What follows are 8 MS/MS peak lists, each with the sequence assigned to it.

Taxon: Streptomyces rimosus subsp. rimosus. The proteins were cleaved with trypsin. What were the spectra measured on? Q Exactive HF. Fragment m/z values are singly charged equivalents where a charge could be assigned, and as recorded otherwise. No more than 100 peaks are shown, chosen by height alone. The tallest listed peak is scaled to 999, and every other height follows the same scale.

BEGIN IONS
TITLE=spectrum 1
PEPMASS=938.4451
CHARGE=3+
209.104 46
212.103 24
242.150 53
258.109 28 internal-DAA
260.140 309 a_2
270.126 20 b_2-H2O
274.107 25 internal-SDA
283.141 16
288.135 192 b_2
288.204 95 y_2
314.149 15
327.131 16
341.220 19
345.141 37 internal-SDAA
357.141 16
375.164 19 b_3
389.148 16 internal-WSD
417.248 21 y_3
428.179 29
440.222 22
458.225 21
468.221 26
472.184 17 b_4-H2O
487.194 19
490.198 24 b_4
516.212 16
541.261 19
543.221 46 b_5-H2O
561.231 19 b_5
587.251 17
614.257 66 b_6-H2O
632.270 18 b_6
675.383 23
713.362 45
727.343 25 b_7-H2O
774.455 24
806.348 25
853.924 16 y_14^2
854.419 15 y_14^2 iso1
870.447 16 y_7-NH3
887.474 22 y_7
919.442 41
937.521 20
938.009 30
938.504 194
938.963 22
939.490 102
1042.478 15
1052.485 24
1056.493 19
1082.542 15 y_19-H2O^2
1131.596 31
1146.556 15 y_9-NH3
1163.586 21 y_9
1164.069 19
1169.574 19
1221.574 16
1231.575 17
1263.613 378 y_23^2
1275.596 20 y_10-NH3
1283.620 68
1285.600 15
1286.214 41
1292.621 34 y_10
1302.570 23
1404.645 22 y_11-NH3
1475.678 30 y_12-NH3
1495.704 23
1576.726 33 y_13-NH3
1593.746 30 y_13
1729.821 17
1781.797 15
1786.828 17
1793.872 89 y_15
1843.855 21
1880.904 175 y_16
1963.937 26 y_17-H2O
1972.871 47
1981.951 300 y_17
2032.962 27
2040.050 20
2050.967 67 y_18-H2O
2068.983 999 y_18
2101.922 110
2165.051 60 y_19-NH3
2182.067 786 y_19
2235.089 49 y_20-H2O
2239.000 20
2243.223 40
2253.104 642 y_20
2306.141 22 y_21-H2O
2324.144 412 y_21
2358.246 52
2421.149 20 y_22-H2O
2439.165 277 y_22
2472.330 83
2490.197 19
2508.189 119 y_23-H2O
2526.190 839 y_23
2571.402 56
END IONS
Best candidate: TWSDAALSTSSLTAEEFEANREELR [very high, 99%]
Modified residues: none; Precursor mass error: -0.6 ppm; Precursor neutral mass: 2812.313 Da

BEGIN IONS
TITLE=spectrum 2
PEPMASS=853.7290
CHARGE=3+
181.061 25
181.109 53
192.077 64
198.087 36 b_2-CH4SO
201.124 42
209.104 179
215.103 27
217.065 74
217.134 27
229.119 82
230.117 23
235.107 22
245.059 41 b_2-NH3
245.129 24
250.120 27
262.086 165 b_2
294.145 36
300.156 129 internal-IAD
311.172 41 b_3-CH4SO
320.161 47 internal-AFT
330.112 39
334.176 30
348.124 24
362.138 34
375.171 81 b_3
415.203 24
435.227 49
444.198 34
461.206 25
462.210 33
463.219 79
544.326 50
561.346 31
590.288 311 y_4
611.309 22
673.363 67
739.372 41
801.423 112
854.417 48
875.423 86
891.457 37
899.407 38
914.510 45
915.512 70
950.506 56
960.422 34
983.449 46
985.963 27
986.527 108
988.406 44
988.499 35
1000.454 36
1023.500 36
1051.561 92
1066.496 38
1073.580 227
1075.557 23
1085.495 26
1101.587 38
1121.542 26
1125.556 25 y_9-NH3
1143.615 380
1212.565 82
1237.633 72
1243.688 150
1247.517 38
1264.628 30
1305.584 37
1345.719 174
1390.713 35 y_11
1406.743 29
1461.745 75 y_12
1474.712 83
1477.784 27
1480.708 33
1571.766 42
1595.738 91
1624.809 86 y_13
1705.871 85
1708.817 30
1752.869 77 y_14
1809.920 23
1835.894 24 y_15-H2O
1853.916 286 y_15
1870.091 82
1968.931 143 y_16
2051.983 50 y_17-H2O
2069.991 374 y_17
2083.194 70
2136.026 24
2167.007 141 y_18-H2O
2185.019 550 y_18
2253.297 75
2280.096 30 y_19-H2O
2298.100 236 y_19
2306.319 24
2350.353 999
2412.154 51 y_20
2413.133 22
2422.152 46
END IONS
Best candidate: M[+15.9949]NLDTDTQYAFTRPIADHMFR [very high, 99%]
Modified residues: oxidation on M1; Precursor mass error: -1.2 ppm; Precursor neutral mass: 2558.165 Da

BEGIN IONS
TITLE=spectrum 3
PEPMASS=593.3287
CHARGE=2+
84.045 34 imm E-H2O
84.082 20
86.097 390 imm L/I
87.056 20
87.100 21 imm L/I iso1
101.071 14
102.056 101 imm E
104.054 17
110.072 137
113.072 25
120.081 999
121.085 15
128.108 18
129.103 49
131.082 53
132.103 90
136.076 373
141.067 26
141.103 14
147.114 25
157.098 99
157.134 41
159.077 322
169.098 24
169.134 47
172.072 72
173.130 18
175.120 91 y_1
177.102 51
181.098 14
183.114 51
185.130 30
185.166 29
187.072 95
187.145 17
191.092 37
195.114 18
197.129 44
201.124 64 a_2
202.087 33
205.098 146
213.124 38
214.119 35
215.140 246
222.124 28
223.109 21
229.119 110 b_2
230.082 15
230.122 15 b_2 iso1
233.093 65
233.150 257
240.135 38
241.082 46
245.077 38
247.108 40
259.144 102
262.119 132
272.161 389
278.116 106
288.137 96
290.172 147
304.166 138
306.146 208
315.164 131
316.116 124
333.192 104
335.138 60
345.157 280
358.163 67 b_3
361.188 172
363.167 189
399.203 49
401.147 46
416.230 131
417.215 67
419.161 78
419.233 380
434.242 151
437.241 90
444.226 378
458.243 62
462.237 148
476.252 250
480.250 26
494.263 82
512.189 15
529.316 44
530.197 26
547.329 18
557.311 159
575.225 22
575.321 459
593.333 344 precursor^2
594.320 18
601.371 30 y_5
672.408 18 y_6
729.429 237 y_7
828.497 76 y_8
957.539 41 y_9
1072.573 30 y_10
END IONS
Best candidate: LDEVGAAELLR [high, 90%]
Modified residues: none; Precursor mass error: +2.3 ppm; Precursor neutral mass: 1184.643 Da

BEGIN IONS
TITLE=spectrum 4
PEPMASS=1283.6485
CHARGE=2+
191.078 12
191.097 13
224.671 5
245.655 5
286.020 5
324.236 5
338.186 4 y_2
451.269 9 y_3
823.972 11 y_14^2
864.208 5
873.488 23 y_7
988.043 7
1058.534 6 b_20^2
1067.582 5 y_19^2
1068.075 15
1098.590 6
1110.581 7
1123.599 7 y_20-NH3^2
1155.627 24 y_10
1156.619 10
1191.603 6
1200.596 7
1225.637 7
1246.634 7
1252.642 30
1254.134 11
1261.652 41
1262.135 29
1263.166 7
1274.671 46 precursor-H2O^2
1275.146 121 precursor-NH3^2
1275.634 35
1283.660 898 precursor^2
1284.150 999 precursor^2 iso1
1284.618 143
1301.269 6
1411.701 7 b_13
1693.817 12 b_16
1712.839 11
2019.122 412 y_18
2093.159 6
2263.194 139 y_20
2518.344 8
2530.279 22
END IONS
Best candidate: STDEDGTTIHVVRPGQPPVEIYR [high, 90%]
Modified residues: none; Precursor mass error: +0.0 ppm; Precursor neutral mass: 2565.282 Da

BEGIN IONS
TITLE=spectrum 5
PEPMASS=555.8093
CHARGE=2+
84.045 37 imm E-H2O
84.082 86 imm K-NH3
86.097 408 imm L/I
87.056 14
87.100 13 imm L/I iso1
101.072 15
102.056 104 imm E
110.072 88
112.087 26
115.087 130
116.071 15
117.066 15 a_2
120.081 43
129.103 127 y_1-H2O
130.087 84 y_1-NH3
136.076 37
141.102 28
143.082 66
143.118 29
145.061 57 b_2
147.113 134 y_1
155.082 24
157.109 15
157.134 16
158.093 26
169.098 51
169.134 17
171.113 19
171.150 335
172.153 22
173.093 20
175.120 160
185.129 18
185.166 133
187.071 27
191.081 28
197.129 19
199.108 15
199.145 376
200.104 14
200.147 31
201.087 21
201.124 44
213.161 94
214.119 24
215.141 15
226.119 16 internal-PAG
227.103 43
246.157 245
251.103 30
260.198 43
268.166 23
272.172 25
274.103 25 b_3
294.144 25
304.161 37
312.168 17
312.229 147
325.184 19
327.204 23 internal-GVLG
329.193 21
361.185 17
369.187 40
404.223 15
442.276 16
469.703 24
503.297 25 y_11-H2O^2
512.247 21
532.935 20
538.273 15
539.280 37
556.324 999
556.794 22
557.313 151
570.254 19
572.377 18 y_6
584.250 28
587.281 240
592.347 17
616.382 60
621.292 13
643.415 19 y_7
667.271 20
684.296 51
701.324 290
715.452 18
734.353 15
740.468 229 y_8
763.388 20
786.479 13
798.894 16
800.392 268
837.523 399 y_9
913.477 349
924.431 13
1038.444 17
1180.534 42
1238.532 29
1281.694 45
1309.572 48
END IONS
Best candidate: SGEPPAGVLGVK [very high, 98%]
Modified residues: none; Precursor mass error: -3.6 ppm; Precursor neutral mass: 1109.604 Da

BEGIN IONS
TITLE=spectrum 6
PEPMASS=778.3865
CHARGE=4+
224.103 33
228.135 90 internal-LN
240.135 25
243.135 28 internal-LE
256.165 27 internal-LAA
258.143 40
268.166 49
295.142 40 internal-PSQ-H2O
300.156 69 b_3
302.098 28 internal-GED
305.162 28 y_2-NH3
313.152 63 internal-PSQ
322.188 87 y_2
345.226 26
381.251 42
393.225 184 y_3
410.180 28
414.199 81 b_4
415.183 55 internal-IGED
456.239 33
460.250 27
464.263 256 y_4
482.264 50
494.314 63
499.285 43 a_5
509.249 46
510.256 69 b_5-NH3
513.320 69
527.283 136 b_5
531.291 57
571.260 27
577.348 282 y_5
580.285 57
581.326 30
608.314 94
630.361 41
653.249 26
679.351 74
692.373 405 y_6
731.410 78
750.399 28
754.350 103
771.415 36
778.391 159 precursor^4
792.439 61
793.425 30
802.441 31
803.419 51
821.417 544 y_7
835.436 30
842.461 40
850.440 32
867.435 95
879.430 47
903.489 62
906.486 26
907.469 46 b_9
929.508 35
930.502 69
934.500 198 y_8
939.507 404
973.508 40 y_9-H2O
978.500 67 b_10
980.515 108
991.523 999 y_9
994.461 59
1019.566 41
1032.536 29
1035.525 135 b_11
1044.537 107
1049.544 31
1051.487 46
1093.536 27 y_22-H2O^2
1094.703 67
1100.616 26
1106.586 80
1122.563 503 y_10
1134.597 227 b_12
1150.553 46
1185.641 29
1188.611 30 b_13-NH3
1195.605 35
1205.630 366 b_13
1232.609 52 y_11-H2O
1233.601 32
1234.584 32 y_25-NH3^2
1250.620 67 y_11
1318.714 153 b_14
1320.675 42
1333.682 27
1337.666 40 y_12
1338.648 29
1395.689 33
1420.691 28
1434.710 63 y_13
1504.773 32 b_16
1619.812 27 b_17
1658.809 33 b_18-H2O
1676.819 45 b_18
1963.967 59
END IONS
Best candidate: ADLNLVGSHAGVAIGEDGPSQMGLEDLAAFR [very high, 99%]
Modified residues: none; Precursor mass error: +1.0 ppm; Precursor neutral mass: 3109.517 Da

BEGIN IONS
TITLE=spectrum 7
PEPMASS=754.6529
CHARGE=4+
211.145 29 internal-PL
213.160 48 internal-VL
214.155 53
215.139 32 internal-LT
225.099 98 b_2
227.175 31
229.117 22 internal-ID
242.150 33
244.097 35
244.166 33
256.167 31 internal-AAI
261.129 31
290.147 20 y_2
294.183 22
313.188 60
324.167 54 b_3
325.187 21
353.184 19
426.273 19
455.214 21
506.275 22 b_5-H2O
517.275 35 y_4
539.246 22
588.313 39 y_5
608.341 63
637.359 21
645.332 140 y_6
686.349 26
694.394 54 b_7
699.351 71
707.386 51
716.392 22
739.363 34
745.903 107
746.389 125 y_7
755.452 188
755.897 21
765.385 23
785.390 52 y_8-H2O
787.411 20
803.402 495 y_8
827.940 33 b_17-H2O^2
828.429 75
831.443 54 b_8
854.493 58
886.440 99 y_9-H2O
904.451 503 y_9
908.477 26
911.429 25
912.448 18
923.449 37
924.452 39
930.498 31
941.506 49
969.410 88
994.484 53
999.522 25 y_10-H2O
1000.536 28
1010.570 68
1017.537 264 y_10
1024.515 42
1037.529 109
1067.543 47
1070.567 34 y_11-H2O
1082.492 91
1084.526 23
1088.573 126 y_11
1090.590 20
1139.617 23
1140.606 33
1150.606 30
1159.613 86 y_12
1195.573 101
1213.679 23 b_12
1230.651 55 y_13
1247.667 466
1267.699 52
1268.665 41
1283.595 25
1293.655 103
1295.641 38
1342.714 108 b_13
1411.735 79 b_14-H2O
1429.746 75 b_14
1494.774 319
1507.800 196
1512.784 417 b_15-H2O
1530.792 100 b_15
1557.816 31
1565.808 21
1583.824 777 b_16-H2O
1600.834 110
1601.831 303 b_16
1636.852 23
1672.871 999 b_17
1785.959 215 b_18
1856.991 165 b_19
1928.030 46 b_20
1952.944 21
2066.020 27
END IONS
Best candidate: SHVTVLGHPLTAESTAAIAAAITGTGANIDR [very high, 99%]
Modified residues: none; Precursor mass error: +1.3 ppm; Precursor neutral mass: 3014.582 Da

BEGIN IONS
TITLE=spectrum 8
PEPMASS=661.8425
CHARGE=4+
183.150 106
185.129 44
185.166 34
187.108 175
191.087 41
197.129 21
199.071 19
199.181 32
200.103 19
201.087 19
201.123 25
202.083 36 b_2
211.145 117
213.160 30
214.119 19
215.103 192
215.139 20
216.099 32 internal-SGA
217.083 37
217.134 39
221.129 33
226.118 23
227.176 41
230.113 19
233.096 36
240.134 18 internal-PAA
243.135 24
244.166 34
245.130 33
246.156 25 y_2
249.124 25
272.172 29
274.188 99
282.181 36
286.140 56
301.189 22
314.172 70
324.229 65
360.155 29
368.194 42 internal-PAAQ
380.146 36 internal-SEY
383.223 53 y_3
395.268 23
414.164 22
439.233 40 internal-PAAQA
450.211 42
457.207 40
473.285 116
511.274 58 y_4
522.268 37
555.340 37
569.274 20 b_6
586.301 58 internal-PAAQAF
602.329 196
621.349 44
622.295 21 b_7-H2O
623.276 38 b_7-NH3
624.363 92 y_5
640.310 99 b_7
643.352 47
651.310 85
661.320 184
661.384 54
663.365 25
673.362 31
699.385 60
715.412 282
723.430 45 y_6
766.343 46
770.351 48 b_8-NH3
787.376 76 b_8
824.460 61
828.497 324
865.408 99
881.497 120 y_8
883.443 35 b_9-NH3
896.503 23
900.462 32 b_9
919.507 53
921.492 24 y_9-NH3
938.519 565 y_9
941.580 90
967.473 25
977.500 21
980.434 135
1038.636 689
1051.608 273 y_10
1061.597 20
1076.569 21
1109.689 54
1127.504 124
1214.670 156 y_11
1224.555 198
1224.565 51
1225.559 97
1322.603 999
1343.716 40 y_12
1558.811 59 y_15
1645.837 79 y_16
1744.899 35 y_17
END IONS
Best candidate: NSPAAQAFLVSGASEYLGGTVLQHAR [very high, 99%]
Modified residues: none; Precursor mass error: +0.1 ppm; Precursor neutral mass: 2643.341 Da